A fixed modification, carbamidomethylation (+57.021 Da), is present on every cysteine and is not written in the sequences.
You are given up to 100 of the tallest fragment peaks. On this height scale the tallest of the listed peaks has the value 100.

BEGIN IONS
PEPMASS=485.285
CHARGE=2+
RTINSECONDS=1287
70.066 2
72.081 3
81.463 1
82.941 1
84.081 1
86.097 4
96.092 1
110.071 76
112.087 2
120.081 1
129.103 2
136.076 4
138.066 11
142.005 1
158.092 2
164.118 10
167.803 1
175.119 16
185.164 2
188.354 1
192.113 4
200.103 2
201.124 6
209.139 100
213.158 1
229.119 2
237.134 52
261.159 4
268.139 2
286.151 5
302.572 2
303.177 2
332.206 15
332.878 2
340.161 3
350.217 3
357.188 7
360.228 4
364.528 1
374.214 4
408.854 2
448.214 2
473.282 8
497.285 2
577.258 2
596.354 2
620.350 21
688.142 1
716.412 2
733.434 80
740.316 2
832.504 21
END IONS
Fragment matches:
y1 +R: 175.12
y2 +Q: 303.18
y3 +A: 374.21
y4 +V: 473.28
y5 +F: 620.35
y6 +L: 733.43
y7 +V: 832.50
b2 +HV: 237.13
b3 +L: 350.22
b4 +F: 497.29
b5 +V: 596.35
y1-NH3: 158.09
y2-NH3: 286.15
y3-NH3: 357.19
y6-NH3: 716.41
b3-H2O: 332.21
a2: 209.14
int VL-CO: 185.16
int AQ: 200.10
int VL: 213.16
int LF: 261.16
int VLF: 360.23
imm. V: 72.08
imm. L/I: 86.10
imm. H: 110.07
imm. R-NH3: 112.09
imm. F: 120.08
Proposed sequence: HVLFVAQR
Reliability: 0.99
Other candidates: none close
PTMs: none
Chemical formula: C45H72N14O10
Matched intensity: 87%
Bonds covered: 7 of 7
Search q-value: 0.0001
Protein's organism: Aspergillus brasiliensis
Observed mass: 968.555 Da
Order not fixed by the main ion series: none

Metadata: The biological source of the sample is Aspergillus brasiliensis CBS 101740. Recorded for this sample: strain: CBS 101740; material: conidia; treatment: pulsed light; dose: 1.24 J/cm2. Digested with trypsin. Source instrument: Q Exactive HF.